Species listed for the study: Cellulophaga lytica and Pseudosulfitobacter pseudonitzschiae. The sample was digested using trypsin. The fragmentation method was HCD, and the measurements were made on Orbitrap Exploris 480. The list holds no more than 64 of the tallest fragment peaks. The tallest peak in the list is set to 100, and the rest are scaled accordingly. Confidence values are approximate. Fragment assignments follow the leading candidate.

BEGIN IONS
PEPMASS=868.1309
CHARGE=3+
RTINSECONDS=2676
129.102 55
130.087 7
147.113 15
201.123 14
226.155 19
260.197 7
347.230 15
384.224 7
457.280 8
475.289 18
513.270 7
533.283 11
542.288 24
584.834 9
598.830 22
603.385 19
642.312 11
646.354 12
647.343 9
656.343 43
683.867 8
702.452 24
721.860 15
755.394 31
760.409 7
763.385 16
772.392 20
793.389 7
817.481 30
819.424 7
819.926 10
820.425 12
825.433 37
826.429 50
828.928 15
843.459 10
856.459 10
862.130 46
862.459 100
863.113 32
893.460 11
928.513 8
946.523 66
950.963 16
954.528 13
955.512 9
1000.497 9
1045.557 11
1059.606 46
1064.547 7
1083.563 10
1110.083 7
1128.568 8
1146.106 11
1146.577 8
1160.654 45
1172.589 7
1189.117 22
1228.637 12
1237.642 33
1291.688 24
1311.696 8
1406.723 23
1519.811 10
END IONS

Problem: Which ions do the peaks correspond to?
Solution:
147.113 → y1 +K
260.197 → y2 +L
347.230 → y3 +S
475.289 → y4 +Q
603.385 → y5 +K
702.452 → y6 +V
817.481 → y7 +D
946.523 → y8 +E
1059.606 → y9 +I
1160.654 → y10 +T
1291.688 → y11 +M
646.354 → y11++
1406.723 → y12 +D
1519.811 → y13 +L
760.409 → y13++
1045.557 → y18++
1110.083 → y19++ +E
1189.117 → y21++ +SA
1237.642 → y22++ +P
825.433 → y22+++
226.155 → b2 +KP
384.224 → b4 +SA
513.270 → b5 +E
642.312 → b6 +E
755.394 → b7 +I
826.429 → b8 +A
954.528 → b9 +K
1083.563 → b10 +E
542.288 → b10++
598.830 → b11++ +L
1311.696 → b12 +D
656.343 → b12++
721.860 → b13++ +M
772.392 → b14++ +T
828.928 → b15++ +I
893.460 → b16++ +E
950.963 → b17++ +D
1000.497 → b18++ +V
1064.547 → b19++ +K
1128.568 → b20++ +Q
1228.637 → b22++ +SL
129.102 → y1-H2O
130.087 → y1-NH3
457.280 → y4-H2O
928.513 → y8-H2O
533.283 → b10-H2O++
647.343 → b12-H2O++
763.385 → b14-H2O++
819.926 → b15-H2O++
820.425 → b15-NH3++
862.130 → precursor-H2O+++
862.459 → precursor-NH3+++
201.123 → internal-SL

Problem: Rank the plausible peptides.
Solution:
1. KPSAEEIAKELDMTIEDVKQSLK, 0.99